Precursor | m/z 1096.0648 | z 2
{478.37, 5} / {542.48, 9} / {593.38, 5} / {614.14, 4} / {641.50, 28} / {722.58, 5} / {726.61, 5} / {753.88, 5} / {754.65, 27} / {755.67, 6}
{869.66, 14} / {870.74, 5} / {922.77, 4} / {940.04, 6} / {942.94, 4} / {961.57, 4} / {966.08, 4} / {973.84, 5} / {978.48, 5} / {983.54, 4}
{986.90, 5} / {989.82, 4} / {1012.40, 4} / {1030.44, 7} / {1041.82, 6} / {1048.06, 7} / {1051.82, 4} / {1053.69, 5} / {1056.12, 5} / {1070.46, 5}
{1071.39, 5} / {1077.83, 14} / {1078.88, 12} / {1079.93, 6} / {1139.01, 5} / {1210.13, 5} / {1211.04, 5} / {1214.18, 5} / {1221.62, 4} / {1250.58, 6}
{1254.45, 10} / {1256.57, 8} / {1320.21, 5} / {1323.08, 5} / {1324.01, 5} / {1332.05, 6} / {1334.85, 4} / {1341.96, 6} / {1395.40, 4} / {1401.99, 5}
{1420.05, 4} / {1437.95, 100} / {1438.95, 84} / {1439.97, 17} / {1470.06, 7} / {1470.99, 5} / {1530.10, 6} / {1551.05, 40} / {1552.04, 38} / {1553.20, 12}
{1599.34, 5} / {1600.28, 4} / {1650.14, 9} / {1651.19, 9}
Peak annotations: y4 = 478.37 | y5 +D = 593.38 | y6 +E = 722.58 | y7 +F = 869.66 | y9 +AL = 1053.69 | y13 = 1437.95 | y14 +L = 1551.05 | y15 +V = 1650.14 | b5 = 542.48 | b6 +V = 641.50 | b7 +L = 754.65 | b13 = 1323.08 | b14 +F = 1470.06 | a7 = 726.61 | b7 isotope = 755.67 | y7 isotope = 870.74 | y13 isotope = 1438.95 | b14 isotope = 1470.99 | y14 isotope = 1552.04 | y15 isotope = 1651.19
Suggested sequence: DAELLVLPTDAALFEDPSFK, probability 90%
PTMs: none | Elemental formula: C101H155N21O33 | Calculated monoisotopic mass: 2190.1096 Da | Error: +2.5 ppm | Bonds covered: 8 of 19 | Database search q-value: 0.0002 | Precursor neutral mass: 2190.115 Da

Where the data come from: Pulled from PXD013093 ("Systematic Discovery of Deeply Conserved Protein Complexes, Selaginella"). Sample source (organism): Selaginella moellendorffii. The sample: run type: fraction series; material: green tissue; extract: native protein extract, size exclusion chromatography; fraction: SEC fraction 12. The protease used was trypsin. Instrument | Orbitrap Fusion Lumos. Fragment m/z values are accurate only to about 0.5.